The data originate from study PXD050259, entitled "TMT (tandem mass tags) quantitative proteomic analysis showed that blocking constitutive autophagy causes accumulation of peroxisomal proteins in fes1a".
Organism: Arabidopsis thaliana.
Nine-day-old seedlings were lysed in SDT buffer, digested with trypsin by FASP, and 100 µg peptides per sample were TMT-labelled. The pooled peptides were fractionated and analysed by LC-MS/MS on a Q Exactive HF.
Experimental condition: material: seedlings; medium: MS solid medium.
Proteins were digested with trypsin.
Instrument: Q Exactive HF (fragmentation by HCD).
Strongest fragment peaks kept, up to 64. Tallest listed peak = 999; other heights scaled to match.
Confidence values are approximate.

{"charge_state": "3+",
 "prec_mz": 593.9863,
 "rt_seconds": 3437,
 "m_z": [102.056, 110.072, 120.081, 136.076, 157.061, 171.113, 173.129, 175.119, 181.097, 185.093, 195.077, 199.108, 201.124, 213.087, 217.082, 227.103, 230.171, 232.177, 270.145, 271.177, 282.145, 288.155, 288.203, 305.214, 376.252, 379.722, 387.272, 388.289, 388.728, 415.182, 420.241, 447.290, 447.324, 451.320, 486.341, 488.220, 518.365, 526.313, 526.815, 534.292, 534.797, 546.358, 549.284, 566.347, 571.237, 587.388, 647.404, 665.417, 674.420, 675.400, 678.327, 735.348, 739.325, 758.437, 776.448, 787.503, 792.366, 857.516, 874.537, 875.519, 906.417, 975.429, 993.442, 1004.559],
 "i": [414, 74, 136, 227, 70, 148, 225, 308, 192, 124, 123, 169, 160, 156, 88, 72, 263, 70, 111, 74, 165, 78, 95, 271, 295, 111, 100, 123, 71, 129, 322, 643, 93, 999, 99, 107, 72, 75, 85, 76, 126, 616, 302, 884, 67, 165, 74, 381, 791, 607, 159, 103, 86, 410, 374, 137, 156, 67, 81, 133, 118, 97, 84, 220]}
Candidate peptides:
1. [TMTpro]-N[Deamidated]EEGGNSISTVVLR (prob. 99%)
Modified residues: a TMTpro tag on the N-terminus and deamidation on N1
Precursor mass error: +2.0 ppm
Matched intensity: 31%
Cleavages seen: 13 of 13
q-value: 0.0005
Protein match: T-complex protein 1 subunit theta (CCT8, Q94K05)
Taxon: Arabidopsis thaliana
Observed mass: 1778.937 Da
Stretches of unproven order: none
Explained peaks: 102.056 immonium E, 175.119 y1, 270.145 internal SIS-H2O, 271.177 y2-NH3, 288.155 internal SIS, 288.203 y2, 305.214 whole tag, 387.272 y3, 420.241 b1, 486.341 y4, 549.284 b2, 587.388 y5, 674.420 y6, 678.327 b3, 735.348 b4, 787.503 y7, 792.366 b5, 857.516 y8-NH3, 874.537 y8, 906.417 b6, 975.429 b7-H2O, 993.442 b7